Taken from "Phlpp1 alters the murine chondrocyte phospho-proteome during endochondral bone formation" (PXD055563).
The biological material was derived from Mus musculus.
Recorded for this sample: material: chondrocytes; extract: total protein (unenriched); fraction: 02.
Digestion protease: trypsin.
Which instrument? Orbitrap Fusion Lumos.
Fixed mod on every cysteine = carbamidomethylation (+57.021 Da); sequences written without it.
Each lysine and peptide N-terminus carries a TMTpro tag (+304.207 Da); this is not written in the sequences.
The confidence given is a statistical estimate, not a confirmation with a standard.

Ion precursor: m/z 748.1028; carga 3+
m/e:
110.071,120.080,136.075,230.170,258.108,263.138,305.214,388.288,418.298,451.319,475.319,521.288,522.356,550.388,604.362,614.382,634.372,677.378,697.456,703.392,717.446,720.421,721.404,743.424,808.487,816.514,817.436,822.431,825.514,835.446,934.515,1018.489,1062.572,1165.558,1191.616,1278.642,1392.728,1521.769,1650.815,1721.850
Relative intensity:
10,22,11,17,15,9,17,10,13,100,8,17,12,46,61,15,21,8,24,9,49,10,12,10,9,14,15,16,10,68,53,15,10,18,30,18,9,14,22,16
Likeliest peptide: TDLSNVQELLQFVK
Confidence: firm, 99%
Not ruled out: none in contention
Bonds covered: 11 of 13 | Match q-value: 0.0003 | Protein: Protein O-glucosyltransferase 1 (Poglut1, Q8BYB9) | Residues: 316-329 | Protein's organism: Mus musculus | Measured neutral mass: 2241.287 Da
Annotated peaks:
451.32,y1
550.39,y2
697.46,y3
825.51,y4
521.29,b2
634.37,b3
721.40,b4
835.45,b5
934.52,b6
1062.57,b7
1191.62,b8
808.49,y4-NH3
703.39,b4-H2O
817.44,b5-H2O
258.11,int. QE
120.08,imm F
305.21,whole tag